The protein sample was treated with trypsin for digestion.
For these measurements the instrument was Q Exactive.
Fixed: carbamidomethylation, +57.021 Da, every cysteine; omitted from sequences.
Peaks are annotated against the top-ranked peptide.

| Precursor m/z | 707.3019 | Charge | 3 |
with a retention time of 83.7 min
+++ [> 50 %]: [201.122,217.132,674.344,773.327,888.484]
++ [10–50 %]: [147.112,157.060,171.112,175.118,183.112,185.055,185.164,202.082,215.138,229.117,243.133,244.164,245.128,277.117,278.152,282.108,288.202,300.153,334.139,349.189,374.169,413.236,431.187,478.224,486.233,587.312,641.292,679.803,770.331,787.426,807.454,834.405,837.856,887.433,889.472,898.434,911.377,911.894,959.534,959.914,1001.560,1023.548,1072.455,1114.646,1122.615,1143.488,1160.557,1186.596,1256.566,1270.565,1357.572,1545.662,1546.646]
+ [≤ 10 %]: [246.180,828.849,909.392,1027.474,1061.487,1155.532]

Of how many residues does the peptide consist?
18 residues long.

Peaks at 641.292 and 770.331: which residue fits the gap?
A difference of 129.039 is observed; it matches glutamate (E), residue mass 129.043.

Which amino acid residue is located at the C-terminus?
K, that is, lysine.

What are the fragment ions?
y1 +K	147.112
y2 +M	278.152
y3 +A	349.189
y4 +E	478.224
y5 +Y	641.292
y6 +E	770.331
y7 +K	898.434
y9 +EQ	1155.532
y10 +D	1270.565
y11 +S	1357.572
y13 +GM	1545.662
y13 2+	773.327
y14 2+ +E	837.856
y15 2+ +F	911.377
y16 2+ +P	959.914
b2 +SN	202.082
y14-H2O 2+	828.849
b2-NH3	185.055
b3-NH3	282.108
int. FEG	334.139
int. PFE	374.169

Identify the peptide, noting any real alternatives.
1. SNPFEGMSDEQKEYEAMK | very high, 99%
Apparently also in the isolation window: AVELLTLSSQGAPK (2+, m/z 707.40): b2 171.112, y2 244.164, b3 300.153, b4 413.236, y6 587.312, y7 674.344, y8 787.426, y10 1001.560, y11 1114.646